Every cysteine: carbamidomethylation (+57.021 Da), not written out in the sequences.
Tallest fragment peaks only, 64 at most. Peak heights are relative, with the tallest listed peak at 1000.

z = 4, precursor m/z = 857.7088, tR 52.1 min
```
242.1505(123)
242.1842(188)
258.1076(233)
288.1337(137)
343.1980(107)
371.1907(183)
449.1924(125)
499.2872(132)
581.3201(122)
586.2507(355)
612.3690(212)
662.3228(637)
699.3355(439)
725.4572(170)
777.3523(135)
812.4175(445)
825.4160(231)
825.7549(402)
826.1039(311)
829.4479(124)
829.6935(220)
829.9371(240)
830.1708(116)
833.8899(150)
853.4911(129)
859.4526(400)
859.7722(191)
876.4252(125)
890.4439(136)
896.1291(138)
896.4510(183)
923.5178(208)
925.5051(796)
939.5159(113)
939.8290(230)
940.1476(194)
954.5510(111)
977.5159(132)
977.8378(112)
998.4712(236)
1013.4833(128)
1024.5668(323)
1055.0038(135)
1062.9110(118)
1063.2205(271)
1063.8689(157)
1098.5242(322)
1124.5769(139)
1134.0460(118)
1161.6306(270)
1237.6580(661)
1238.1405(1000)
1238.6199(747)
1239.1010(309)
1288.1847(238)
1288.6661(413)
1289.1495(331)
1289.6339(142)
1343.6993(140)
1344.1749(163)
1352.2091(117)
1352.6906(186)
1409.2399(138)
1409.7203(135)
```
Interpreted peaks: internal LQ (242.1505), b2 (242.1842), internal GEA (258.1076), internal LQT (343.1980), internal GEAL (371.1907), y3 (449.1924), b5 (499.2872), y9(2+) (581.3201), y4 (586.2507), b6 (612.3690), b12-NH3(2+) (662.3228), y5 (699.3355), b7 (725.4572), y6 (812.4175), y20(3+) (825.4160), y20(3+) isotope (825.7549), y14(2+) (859.4526), y15(2+) (923.5178), y7 (925.5051), b9 (954.5510), y8 (1024.5668), y18(2+) (1124.5769), y9 (1161.6306), y20(2+) (1237.6580), y21(2+) (1288.1847), y22-NH3(2+) (1343.6993), y22(2+) (1352.2091)
Peptide: LKGEALLQTPECEIKEEGKIHVLILHNCR
Match confidence: near certain, 99%
Modifications: only the fixed ones
Formula: C149H251N43O45S2
Calculated monoisotopic mass: 3426.8116 Da
Error: -1.6 ppm
Cleavages seen: 16 of 28
Residues whose order the peaks leave open: L1-K2, G3-A5, P10-E11, C12-I14, E16-I20, N27-R29

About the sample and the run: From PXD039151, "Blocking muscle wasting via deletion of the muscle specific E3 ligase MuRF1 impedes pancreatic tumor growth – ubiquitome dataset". The sample was taken from Mus musculus. The sample: material: tibialis anterior muscle (pooled); extract: diGly (K-ε-GG) ubiquitin remnant peptide enrichment. Proteolysis: trypsin. Data were collected with HCD fragmentation on Orbitrap Fusion Lumos.